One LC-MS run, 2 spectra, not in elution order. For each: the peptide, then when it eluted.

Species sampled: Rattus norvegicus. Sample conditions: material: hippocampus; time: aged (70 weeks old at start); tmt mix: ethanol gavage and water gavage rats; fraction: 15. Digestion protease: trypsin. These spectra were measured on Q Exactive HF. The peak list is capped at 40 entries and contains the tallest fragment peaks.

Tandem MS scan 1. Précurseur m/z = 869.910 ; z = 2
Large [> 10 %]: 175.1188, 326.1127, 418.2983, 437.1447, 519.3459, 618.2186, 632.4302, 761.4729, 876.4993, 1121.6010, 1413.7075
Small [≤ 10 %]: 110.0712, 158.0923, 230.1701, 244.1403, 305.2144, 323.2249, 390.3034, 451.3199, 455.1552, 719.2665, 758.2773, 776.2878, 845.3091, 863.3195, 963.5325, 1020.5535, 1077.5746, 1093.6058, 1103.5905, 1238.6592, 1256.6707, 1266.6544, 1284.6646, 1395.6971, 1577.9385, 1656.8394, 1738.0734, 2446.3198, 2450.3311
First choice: [+304.2071]-LTLEDSGTYEC[+47.9847]R (90%)
Fragment matches: 158.0923 y1-NH3; 175.1188 y1; 305.2144 intact tag; 326.1127 y2; 390.3034 a1; 418.2983 b1; 437.1447 y3-H2O; 455.1552 y3; 519.3459 b2; 618.2186 y4; 632.4302 b3; 719.2665 y5; 758.2773 y6-H2O; 761.4729 b4; 776.2878 y6; 845.3091 y7-H2O; 863.3195 y7; 876.4993 b5; 963.5325 b6; 1020.5535 b7; 1093.6058 a8; 1103.5905 b8-H2O; 1121.6010 b8; 1256.6707 a9; 1266.6544 b9-H2O; 1284.6646 b9; 1395.6971 b10-H2O; 1413.7075 b10
tR = 67.4 min

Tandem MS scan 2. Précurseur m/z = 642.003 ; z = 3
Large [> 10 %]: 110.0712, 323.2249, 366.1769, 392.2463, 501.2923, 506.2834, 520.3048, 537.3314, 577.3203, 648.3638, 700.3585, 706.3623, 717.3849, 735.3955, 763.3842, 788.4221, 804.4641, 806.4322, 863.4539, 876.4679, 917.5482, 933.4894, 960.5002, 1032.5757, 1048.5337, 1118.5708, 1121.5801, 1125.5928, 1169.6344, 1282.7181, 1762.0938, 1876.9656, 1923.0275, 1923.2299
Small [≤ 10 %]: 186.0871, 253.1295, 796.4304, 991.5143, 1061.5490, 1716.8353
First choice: [+304.2071]-SQQSAGQGLGEAPRPH (99%)
Fragment matches: 110.0712 imm. H; 186.0871 internal GQ; 253.1295 y2; 392.2463 b1; 506.2834 y4; 520.3048 b2; 577.3203 y5; 648.3638 b3; 706.3623 y6; 717.3849 b4-H2O; 735.3955 b4; 763.3842 y7; 788.4221 b5-H2O; 806.4322 b5; 863.4539 b6; 876.4679 y8; 933.4894 y9; 991.5143 b7; 1048.5337 b8; 1061.5490 y10; 1118.5708 y11
tR = 27.0 min